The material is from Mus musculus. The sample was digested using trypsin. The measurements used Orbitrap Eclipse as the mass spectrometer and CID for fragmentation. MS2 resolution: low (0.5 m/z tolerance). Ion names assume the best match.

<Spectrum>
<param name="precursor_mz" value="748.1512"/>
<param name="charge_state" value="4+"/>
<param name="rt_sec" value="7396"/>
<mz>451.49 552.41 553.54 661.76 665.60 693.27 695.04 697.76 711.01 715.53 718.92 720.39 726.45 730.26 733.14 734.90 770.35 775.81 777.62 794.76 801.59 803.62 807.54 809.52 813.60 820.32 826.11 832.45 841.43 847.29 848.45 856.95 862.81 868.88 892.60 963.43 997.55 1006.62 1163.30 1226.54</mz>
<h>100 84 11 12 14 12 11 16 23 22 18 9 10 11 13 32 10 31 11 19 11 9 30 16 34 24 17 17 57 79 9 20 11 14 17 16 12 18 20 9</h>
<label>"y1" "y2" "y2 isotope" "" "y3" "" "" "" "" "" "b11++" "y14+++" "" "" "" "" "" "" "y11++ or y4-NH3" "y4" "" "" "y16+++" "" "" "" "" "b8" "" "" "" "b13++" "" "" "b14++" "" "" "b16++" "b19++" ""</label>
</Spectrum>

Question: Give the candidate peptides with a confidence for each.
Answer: [Acetyl]-AANSQGNFDGK[TMTpro]FEALDLAELTK[TMTpro] (prob. 0.99)

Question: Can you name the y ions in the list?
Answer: y1, y2, y3, y4, y14 and y16.

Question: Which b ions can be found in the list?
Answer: b8, b11, b13, b14, b16 and b19.